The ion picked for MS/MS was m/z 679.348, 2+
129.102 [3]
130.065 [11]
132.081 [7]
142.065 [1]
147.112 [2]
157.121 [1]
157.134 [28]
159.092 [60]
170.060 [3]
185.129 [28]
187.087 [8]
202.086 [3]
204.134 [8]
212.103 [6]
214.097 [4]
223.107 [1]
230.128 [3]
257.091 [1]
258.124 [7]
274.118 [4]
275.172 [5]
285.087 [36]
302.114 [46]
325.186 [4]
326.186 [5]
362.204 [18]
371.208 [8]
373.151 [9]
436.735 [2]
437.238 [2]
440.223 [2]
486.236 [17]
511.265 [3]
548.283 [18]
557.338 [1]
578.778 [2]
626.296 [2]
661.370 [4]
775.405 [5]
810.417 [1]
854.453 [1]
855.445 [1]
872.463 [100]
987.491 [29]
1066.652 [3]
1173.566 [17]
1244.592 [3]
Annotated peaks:
m/z 129.102: y_1-H2O
m/z 147.112: y_1
m/z 157.134: a_2
m/z 159.092: imm(W)
m/z 185.129: b_2
m/z 204.134: y_2
m/z 212.103: int(PN)
m/z 230.128: int(AW-CO)
m/z 258.124: int(AW)
m/z 274.118: int(WS)
m/z 275.172: y_3
m/z 302.114: int(WD)
m/z 325.186: int(PNI)
m/z 362.204: y_4
m/z 371.208: b_3
m/z 373.151: int(AWD)
m/z 436.735: y_8++
m/z 437.238: y_8++ isotope
m/z 486.236: b_4
m/z 511.265: int(PNIW)
m/z 548.283: y_5
m/z 578.778: y_10-NH3++
m/z 661.370: y_6
m/z 775.405: y_7
m/z 810.417: b_7
m/z 854.453: y_8-H2O
m/z 872.463: y_8
m/z 987.491: y_9
m/z 1173.566: y_10
Peptide: LAWDPNIWSAGK - 0.99
Elemental formula: C64H92N16O17
Calculated mass: 1356.6826 Da
Share of listed intensity explained: 82%
Backbone bonds with an ion: 10 of 11
From protein: Advillin (AVIL, O75366)
Location: 709-720
Protein's organism: Homo sapiens

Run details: In terms of species, the sample is from Homo sapiens. Fragmentation type: HCD.